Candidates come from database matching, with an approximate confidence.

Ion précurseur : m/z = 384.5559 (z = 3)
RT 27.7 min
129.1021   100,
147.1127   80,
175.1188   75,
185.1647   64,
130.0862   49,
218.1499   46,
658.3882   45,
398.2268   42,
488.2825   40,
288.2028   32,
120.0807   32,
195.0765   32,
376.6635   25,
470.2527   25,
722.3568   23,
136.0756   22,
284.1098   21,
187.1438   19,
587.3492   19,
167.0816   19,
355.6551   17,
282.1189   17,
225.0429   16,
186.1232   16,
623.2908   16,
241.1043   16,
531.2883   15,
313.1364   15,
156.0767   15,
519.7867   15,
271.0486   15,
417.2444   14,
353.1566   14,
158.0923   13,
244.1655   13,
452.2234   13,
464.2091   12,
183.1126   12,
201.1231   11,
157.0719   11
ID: IVGSHAVNGVAK
Estimated confidence: confident, 99%
Formula: C50H86N16O15
Theoretical neutral mass: 1150.6459 Da
Share of listed intensity explained: 52%
Cleavages seen: 8 of 11
Organism: Homo sapiens
Precursor neutral mass: 1150.646 Da
Explained peaks:
147.1127	y1
218.1499	y2
488.2825	y5
587.3492	y6
658.3882	y7
398.2268	y8²⁺
470.2527	y10²⁺
519.7867	y11²⁺
129.1021	y1-H2O
130.0862	y1-NH3
201.1231	y2-NH3
185.1647	a2
282.1189	internal-GSH
353.1566	internal-GSHA

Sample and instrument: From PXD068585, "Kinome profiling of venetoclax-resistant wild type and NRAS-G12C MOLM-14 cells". The analysed material came from Homo sapiens. The sample: strain: MOLM-14; material: cells; genotype: NRAS G12C; extract: multiplexed kinase inhibitor bead enrichment. The proteins were cleaved with trypsin. Instrument: Q Exactive HF (fragmentation by HCD).